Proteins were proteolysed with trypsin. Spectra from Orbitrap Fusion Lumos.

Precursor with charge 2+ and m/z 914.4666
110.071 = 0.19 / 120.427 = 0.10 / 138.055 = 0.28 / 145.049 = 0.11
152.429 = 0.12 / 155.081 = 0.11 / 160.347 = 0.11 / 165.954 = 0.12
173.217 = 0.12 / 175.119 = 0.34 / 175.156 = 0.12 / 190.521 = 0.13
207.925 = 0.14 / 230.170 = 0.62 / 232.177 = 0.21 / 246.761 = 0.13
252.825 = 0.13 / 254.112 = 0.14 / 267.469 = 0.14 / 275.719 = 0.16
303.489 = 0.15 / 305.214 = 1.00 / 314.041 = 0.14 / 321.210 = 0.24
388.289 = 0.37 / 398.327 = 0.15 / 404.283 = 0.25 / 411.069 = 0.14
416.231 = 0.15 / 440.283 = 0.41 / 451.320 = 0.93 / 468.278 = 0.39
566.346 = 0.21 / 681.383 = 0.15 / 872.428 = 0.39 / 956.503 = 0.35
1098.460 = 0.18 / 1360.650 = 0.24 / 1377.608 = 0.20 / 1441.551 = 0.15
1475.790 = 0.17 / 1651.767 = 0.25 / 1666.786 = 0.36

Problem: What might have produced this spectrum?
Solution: (tmtpro)-YTTSDFQDDK(tmtpro) (prob. 98%)

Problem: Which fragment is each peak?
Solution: 305.214 = cleaved tag, 440.283 = a1, 451.320 = y1, 468.278 = b1, 566.346 = y2, 681.383 = y3, 872.428 = b5, 956.503 = y5, 1360.650 = y9, 1377.608 = b9

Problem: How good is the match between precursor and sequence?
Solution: The m/z should be 914.4665 in theory, so the error is +0.2 ppm.

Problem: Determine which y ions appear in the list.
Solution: y1, y2, y3, y5 and y9.

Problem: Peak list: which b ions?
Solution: b1, b5 and b9.